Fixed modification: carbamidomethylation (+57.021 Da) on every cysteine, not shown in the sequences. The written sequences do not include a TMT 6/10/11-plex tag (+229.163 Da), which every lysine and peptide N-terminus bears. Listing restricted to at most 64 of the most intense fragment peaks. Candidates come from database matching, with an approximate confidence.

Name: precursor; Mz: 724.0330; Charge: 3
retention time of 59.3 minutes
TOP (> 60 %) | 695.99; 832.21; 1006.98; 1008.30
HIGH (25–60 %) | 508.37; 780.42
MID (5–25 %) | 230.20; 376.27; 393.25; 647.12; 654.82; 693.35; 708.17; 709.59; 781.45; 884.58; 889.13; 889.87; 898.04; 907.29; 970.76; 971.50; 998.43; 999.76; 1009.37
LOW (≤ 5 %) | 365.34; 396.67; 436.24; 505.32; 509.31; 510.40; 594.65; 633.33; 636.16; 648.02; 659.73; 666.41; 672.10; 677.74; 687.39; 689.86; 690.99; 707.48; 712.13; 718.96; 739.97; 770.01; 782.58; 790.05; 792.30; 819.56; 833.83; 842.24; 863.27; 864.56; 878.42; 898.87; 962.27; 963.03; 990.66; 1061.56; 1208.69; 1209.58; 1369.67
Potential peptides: {"YDGQVAVFGSDFQEK plus a sodium ion in place of a proton (+21.982 Da), site not determined": "strong"}
Organism: Mus musculus
Fragment assignments: a(1) 365.34; y(1) 376.27; b(1) 393.25; y(2) 505.32; b(2) 508.37; b(2) M+1 509.31; y(3) 633.33; y(10) 2+ 689.86; b(4) 693.35; b(11) 2+ 695.99; y(4) 780.42; y(4) M+1 781.45; b(5) 792.30; y(13) 2+ 832.21; y(14) 2+ 889.87; b(14) 2+ 898.04; y(7) 1061.56; y(8) 1208.69

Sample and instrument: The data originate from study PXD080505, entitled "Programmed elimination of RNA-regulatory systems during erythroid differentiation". The study's record names Homo sapiens and Mus musculus. Experimental condition: material: sorted blood reticulocytes; method: TMT multiplexed, SPS-MS3 with FAIMS; fraction: BPRP fraction 03. Digestion protease: trypsin. Fragmentation type: CID. MS2 resolution: low (0.5 m/z tolerance).